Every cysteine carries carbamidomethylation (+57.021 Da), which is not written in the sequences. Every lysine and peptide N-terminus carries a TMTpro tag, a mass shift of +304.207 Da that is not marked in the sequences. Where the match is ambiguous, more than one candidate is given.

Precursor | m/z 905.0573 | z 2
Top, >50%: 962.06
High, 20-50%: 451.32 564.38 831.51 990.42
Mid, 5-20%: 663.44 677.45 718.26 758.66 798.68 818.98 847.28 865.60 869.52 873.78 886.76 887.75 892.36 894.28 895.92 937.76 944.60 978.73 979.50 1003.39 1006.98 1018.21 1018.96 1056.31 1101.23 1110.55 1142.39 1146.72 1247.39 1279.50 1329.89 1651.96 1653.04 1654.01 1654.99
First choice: NWLLLSDVLK
Probability correct: 0.99
Calculated mass: 1808.1057 Da
Precursor error: -3.1 ppm
Bonds covered: 5 of 9
Organism: Homo sapiens
Precursor neutral mass: 1808.100 Da
What each peak is: 451.32: y1, 831.51: b4, 564.38: y2, 978.73: y6, 895.92: precursor-H2O++, 865.60: y5, 944.60: b5, 1146.72: b7, 663.44: y3

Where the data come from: Organism: Homo sapiens. Proteins were digested with trypsin. Fragmentation was carried out by CID, with Orbitrap Fusion as the instrument. Expect fragment mass errors of up to 0.5 m/z.